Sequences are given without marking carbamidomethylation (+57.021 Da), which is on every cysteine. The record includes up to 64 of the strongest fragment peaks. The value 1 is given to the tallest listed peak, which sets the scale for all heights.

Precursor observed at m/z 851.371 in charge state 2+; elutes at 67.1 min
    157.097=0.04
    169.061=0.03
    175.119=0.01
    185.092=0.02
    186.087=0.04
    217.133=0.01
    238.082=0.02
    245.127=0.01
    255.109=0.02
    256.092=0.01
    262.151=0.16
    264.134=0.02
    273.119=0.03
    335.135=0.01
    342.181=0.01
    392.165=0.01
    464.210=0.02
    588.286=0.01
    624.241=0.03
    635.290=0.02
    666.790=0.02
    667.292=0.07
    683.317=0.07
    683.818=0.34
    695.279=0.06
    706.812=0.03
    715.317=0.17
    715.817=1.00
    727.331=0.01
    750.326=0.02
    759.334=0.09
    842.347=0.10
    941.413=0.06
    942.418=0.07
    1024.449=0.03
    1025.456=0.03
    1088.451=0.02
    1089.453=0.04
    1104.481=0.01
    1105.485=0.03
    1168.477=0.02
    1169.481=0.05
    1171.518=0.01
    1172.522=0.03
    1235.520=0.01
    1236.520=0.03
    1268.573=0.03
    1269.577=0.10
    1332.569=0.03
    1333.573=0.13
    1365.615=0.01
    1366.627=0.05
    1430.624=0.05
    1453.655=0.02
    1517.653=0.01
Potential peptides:
1. GQSPPFM(ox)VFACSDSR (almost certain, 99%)
PTMs: oxidation on M7
Explained intensity: 32%
Cleavages seen: 12 of 14
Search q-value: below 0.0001
Precursor neutral mass: 1700.727 Da
Assignments: 175.119 -> y1 | 262.151 -> y2 | 464.210 -> y4 | 624.241 -> y5 | 695.279 -> y6 | 842.347 -> y7 | 941.413 -> y8 | 1088.451 -> y9 | 1235.520 -> y10 | 1332.569 -> y11 | 666.790 -> y11²⁺ | 715.317 -> y12²⁺ | 186.087 -> b2 | 273.119 -> b3 | 1024.449 -> y9-CH4SO | 1171.518 -> y10-CH4SO | 1268.573 -> y11-CH4SO | 683.317 -> y12-CH4SO²⁺ | 169.061 -> b2-NH3 | 255.109 -> b3-H2O | 256.092 -> b3-NH3 | 245.127 -> a3 | 342.181 -> PPF internal | 392.165 -> PFM(ox) internal | 588.286 -> PPFM(ox)V internal | 942.418 -> y8 M+1 | 1025.456 -> y9-CH4SO M+1

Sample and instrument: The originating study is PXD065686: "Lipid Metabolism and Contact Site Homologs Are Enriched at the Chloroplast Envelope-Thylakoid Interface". This one is from Lathyrus oleraceus. The sample: material: chloroplast membrane fraction; extract: sucrose gradient membrane fraction, in-gel tryptic digest. The proteins underwent trypsin digestion. Analysis was carried out on Orbitrap Eclipse.